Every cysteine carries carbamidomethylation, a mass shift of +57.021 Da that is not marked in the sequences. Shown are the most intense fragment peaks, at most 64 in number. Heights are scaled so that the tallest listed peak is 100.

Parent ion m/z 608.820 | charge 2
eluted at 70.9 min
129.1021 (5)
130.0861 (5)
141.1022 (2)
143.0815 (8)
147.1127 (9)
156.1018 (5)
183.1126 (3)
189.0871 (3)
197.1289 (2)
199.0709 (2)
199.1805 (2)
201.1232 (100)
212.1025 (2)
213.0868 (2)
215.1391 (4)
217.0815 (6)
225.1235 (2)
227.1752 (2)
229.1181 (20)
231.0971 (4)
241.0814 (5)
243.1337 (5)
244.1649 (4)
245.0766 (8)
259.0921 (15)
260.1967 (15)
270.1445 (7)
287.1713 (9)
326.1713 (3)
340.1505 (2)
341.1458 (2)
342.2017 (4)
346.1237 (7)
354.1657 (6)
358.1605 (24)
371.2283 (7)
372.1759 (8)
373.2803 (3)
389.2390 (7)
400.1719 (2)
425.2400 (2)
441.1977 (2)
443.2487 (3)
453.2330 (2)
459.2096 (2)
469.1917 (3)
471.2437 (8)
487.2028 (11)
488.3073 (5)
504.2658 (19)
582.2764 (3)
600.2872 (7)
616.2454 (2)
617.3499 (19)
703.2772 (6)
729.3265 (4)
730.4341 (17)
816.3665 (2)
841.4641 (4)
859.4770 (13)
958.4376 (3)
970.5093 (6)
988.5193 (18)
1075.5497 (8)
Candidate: DIEEIIDELK (90%)
Molecular formula: C53H89N11O21 | Matched intensity: 79% | Cleavages seen: 8 of 9
Assigned peaks:
| m/z | ion |
|---|---|
| 129.10 | y(1)-H2O |
| 130.09 | y(1)-NH3 |
| 147.11 | y(1) |
| 199.18 | internal II-CO |
| 201.12 | a(2) |
| 215.14 | internal IE-CO |
| 217.08 | internal DE-CO |
| 225.12 | internal IE-H2O |
| 227.18 | internal II |
| 229.12 | b(2) |
| 231.10 | internal EE-CO |
| 241.08 | internal EE-H2O |
| 243.13 | internal IE |
| 245.08 | internal DE |
| 259.09 | internal EE |
| 260.20 | y(2) |
| 340.15 | b(3)-H2O |
| 342.20 | internal IID |
| 354.17 | internal IEE-H2O |
| 358.16 | b(3) |
| 371.23 | y(3)-H2O |
| 372.18 | internal IEE |
| 389.24 | y(3) |
| 459.21 | a(4) |
| 469.19 | b(4)-H2O |
| 471.24 | internal EIID |
| 487.20 | b(4) |
| 504.27 | y(4) |
| 582.28 | b(5)-H2O |
| 600.29 | b(5) |
| 617.35 | y(5) |
| 730.43 | y(6) |
| 841.46 | y(7)-H2O |
| 859.48 | y(7) |
| 970.51 | y(8)-H2O |
| 988.52 | y(8) |

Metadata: The specimen is from Homo sapiens. Sample details: clinical group: histologically normal; time: adult; material: CD4+ T cells; extract: basic reversed-phase peptide fractionation; method: basic reversed-phase fractionation, LTQ Orbitrap Elite; fraction: 20. Digestion enzyme: trypsin. Fragmentation: HCD.